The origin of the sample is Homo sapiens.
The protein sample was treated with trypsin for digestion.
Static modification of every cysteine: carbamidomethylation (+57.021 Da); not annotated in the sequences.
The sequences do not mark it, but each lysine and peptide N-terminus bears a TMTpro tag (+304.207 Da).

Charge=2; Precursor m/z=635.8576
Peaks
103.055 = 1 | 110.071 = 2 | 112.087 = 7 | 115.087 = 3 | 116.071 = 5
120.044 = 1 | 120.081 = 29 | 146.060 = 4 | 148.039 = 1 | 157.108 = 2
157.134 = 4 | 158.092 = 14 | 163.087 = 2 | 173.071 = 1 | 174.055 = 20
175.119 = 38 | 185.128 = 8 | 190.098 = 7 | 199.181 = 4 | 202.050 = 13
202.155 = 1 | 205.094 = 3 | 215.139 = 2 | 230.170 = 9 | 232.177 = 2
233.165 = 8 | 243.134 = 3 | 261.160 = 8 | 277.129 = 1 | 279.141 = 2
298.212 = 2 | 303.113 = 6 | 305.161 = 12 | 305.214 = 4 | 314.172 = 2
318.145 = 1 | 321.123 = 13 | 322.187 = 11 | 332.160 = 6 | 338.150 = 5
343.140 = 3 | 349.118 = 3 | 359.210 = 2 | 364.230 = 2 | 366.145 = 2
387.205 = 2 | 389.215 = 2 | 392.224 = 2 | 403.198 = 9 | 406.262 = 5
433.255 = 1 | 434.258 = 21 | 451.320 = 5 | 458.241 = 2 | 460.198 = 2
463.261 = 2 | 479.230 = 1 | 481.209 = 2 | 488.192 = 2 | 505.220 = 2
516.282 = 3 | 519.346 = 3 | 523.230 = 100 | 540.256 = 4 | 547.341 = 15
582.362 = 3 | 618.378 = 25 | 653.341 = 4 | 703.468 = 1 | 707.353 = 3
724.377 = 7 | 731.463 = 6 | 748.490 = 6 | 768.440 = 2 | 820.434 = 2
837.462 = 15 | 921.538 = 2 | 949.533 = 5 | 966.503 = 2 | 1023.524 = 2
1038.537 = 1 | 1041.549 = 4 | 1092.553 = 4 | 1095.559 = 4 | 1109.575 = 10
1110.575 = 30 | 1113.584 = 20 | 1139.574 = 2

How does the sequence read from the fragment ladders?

The neutral mass of the precursor (m/z 635.8576, 2+) is 1269.701 Da.

The y series goes from the C-terminus, and its starting value is water plus a proton (19.018):
y1 175.119: +156.101 = R
y2 322.187: +147.068 = F
y ion 540.256: +218.069 = a gap that fits A + M(+15.99), or M + S (order open)
y ion 653.341: +113.085 = L/I
y ion 724.377: +71.036 = A
y ion 837.462: +113.085 = L/I
The whole peptide (MH+) lies 433.25 above the last y ion, matching E with the terminal +304.21

b-ion series, N-terminus onward, starting at 1.007 (a proton):
b1 434.258: +433.251 = E with the terminal +304.21
b2 547.341: +113.083 = L/I
b3 618.378: +71.037 = A
b4 731.463: +113.085 = L/I
b ion 949.533: +218.070 = a gap that fits A + M(+15.99), or M + S (order open)
Subtracting water and the last b ion from MH+: 303.16 = a gap that fits F + R (order open)

Sequence with mass gaps: ELAL[gap 218.070]FR. Mass does not tell L from I, so L stands for either.

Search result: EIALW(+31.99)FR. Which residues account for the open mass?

- W(+31.99): calculated 218.069, observed 218.070
Its calculated mass is 1269.704 Da, and the precursor gives 1269.701.

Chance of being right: 90%
Peak labels: y1 +R = 175.119, y2 +F = 322.187, y3 +W(+31.99) = 540.256, y4 +L = 653.341, y5 +A = 724.377, y6 +I = 837.462, b1 +E = 434.258, b2 +I = 547.341, b3 +A = 618.378, b4 +L = 731.463, b5 +W(+31.99) = 949.533, y1-H2O = 157.108, y1-NH3 = 158.092, y2-NH3 = 305.161, y3-NH3 = 523.230, y5-NH3 = 707.353, y6-NH3 = 820.434, a1 = 406.262, a2 = 519.346, a4 = 703.468, a5 = 921.538, int(IA-CO) = 157.134, int(IA) = 185.128, int(IAL) = 298.212, int(LW(+31.99)) = 332.160, int(W(+31.99)F-CO) = 338.150, int(W(+31.99)F) = 366.145, int(ALW(+31.99)) = 403.198, int(LW(+31.99)F) = 479.230, int(IALW(+31.99)) = 516.282, imm. R-NH3 = 112.087, imm. F = 120.081, cleaved tag = 305.214